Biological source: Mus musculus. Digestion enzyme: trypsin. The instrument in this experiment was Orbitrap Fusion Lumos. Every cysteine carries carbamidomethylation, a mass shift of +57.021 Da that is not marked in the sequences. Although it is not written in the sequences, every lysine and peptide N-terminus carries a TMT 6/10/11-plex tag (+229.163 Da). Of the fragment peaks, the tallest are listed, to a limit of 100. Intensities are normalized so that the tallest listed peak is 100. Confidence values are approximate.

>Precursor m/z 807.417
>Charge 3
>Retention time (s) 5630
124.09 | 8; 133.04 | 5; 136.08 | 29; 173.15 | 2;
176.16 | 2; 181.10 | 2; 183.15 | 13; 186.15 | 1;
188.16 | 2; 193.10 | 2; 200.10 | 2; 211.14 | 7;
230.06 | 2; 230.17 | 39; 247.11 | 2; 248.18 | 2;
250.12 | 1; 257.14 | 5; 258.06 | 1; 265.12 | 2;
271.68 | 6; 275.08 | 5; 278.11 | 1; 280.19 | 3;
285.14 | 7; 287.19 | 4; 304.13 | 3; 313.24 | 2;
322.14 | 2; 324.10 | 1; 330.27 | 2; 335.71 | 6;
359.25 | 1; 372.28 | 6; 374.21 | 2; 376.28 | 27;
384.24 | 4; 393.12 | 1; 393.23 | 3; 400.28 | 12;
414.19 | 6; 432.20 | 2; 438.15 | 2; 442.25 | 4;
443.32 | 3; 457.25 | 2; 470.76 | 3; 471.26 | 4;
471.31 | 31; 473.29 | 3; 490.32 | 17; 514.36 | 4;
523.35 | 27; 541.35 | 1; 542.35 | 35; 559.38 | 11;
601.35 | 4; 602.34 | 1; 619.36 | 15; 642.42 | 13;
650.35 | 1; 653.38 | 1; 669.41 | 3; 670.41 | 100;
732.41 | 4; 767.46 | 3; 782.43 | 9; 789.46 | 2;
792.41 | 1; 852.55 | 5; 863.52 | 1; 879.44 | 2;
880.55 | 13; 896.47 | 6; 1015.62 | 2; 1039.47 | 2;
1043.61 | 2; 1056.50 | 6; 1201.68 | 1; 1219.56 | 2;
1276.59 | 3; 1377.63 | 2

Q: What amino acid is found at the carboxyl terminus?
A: Lysine, written K.

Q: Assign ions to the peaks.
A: 376.28 y1, 490.32 y2, 619.36 y3, 782.43 y4, 896.47 y5, 1056.50 y6, 1219.56 y7, 1276.59 y8, 1377.63 y9, 287.19 b1, 400.28 b2, 471.31 b3, 542.35 b4, 670.41 b5, 767.46 b6, 880.55 b7, 1043.61 b8, 1201.68 b10, 359.25 y1-NH3, 473.29 y2-NH3, 601.35 y3-H2O, 602.34 y3-NH3, 879.44 y5-NH3, 1039.47 y6-NH3, 653.38 b5-NH3, 863.52 b7-NH3, 372.28 a2, 443.32 a3, 514.36 a4, 642.42 a5, 852.55 a7, 1015.62 a8, 183.15 int. PL-CO, 200.10 int. AQ, 211.14 int. PL, 247.11 int. YT-H2O, 250.12 int. NY-CO, 265.12 int. YT, 275.08 int. CN, 278.11 int. NY, 304.13 int. YTG-H2O, 322.14 int. YTG, 324.10 int. YC, 374.21 int. PLY, 438.15 int. YCN, 133.04 Imm-C(cam), 136.08 Imm-Y, 230.17 tag ion

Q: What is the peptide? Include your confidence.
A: GIAAQPLYTGYCNYENK
P(correct): 99%